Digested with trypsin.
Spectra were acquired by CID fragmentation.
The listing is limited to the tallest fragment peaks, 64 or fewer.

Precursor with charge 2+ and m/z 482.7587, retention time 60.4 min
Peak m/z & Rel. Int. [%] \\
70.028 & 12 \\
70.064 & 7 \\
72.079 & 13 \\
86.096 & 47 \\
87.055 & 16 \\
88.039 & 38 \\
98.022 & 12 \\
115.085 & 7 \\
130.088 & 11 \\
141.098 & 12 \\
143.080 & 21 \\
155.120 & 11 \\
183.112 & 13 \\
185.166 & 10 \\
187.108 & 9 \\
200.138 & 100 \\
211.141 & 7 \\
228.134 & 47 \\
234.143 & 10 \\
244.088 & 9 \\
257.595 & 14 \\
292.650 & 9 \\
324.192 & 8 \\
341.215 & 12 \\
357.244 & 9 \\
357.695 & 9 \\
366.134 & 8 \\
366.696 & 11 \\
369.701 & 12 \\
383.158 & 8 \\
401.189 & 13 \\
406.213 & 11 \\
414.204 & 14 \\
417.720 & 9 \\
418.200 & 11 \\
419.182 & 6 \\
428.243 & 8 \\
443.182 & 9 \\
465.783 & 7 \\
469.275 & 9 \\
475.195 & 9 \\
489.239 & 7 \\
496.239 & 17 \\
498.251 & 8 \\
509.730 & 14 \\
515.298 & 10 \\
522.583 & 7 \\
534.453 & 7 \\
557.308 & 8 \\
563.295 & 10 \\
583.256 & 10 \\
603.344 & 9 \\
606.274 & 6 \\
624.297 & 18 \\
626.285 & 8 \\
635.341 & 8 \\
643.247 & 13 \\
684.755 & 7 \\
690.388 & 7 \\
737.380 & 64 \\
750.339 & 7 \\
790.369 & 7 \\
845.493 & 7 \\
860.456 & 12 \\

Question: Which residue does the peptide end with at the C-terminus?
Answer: K, that is, lysine.

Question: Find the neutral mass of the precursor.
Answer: The neutral mass is 963.503 Da, from (m/z − 1.00728) × 2.

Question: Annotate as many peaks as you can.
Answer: 86.096 = L/I immonium, 87.055 = a1, 130.088 = y1-17, 200.138 = a2, 228.134 = b2, 234.143 = y2, 324.192 = b3-17, 341.215 = b3, 469.275 = b4, 496.239 = y4, 624.297 = y5, 737.380 = y6

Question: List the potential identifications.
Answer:
* NLLQN(+0.98)FSK (90%)